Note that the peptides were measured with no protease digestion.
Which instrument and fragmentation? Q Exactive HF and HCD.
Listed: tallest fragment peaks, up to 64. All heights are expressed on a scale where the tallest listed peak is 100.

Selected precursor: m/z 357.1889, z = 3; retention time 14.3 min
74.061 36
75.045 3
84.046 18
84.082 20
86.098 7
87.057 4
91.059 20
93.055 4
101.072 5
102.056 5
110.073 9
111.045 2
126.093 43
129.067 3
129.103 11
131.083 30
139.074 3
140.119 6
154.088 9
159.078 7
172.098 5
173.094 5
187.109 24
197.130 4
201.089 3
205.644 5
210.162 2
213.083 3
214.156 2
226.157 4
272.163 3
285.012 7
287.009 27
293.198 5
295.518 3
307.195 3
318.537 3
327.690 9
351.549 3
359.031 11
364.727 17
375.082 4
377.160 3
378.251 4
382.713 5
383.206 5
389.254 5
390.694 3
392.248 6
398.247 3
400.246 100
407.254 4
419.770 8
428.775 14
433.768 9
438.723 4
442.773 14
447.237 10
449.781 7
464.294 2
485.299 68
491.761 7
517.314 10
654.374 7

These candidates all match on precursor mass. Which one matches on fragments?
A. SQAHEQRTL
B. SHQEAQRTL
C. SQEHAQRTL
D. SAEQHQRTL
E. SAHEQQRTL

It's D: SAEQHQRTL. Matched ions (b and y): 3 for A, 3 for B, 3 for C, 6 for D and 4 for E.

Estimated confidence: 99%
Fragment annotation: {"y3 +RTL": 389.254, "y4 +Q": 517.314, "y5 +H": 654.374, "y5 2+": 327.690, "y8 2+ +AEQ": 491.761, "b2 +SA": 159.078, "y6-H2O 2+": 382.713, "y6-NH3 2+": 383.206, "y7-H2O 2+": 447.237, "a2": 131.083, "T immonium": 74.061, "E-H2O immonium": 84.046, "L/I immonium": 86.098, "Q immonium": 101.072, "E immonium": 102.056, "H immonium": 110.073}